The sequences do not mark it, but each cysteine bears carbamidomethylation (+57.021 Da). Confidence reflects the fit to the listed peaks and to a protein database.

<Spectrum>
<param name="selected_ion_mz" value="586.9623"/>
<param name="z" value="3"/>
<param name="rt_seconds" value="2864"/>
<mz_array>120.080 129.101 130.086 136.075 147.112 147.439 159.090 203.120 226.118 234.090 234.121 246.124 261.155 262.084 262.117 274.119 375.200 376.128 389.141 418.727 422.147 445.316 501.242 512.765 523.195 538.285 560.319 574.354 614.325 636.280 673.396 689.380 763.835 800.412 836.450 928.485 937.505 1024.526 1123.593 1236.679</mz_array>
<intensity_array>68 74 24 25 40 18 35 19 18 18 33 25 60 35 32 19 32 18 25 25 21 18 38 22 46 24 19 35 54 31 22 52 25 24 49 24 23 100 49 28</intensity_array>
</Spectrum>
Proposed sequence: TCNFLVSTFDEGLKK
How sure: 99%
Alternatives: n/a
Backbone bonds with an ion: 11 of 14; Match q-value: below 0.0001; Protein: Protein disulfide isomerase crld-1 (crld-1, Q19267); Precursor neutral mass: 1757.865 Da; Residues the ladder does not order: T1-C2, G12-K14
Interpreted peaks: 120.080 = imm(F) | 129.101 = y1-H2O | 130.086 = y1-NH3 | 147.112 = y1 | 234.090 = a2 | 234.121 = internal NF-CO | 262.084 = b2 | 262.117 = internal NF | 375.200 = internal NFL | 376.128 = b3 | 418.727 = y7++ | 422.147 = internal CNF | 445.316 = y4 | 512.765 = y9++ | 523.195 = b4 | 574.354 = y5 | 636.280 = b5 | 689.380 = y6 | 836.450 = y7 | 937.505 = y8 | 1024.526 = y9 | 1123.593 = y10 | 1236.679 = y11

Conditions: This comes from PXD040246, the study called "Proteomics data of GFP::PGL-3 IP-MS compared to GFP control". Species of origin: Caenorhabditis elegans. Conditions of this sample: material: embryos; treatment: heat stress (26 °C); extract: GFP-Trap immunoprecipitation. Protein digestion was performed with trypsin. Note that the data were acquired on Orbitrap Exploris 480 with HCD fragmentation.